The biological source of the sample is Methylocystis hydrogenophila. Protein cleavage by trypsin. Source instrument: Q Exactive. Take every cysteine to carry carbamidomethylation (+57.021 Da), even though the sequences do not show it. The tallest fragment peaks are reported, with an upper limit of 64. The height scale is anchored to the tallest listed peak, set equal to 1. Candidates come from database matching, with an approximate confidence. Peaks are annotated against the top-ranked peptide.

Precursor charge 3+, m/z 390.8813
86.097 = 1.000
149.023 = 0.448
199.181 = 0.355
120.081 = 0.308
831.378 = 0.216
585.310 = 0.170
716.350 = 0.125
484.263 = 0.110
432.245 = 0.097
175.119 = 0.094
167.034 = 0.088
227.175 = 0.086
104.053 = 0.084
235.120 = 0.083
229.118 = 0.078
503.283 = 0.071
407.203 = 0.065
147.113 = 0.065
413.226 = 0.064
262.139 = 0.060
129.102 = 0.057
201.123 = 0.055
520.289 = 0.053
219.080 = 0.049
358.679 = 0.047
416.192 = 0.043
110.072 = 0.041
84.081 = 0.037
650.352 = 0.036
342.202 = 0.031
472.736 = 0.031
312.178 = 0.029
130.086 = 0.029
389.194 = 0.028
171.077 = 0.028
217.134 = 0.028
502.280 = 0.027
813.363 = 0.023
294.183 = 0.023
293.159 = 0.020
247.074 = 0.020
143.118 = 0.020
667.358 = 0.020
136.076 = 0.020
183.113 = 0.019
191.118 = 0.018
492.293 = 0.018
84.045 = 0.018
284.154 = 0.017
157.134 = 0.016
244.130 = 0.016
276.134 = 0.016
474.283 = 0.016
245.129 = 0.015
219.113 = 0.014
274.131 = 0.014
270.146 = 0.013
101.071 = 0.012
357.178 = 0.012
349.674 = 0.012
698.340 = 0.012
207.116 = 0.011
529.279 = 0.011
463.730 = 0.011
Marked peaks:
mz,ion
86.10,imm(L/I)
199.18,a2
831.38,y7
585.31,y5
716.35,y6
484.26,y4
175.12,y1
227.18,b2
104.05,imm(M)
229.12,int ID
413.23,y3
201.12,int ID-CO
219.08,int DM-CO
358.68,y6++
416.19,y7++
110.07,imm(H)
342.20,int LID
472.74,y8++
312.18,y2
813.36,y7-H2O
293.16,y5++
247.07,int DM
284.15,y5-H2O++
349.67,y6-H2O++
698.34,y6-H2O
207.12,y3++
529.28,y9++
463.73,y8-H2O++
Candidates:
* LLIDMTATHR (99%)
Monoisotopic mass: 1169.6227 Da; Explained intensity: 60%; Bonds covered: 9 of 9; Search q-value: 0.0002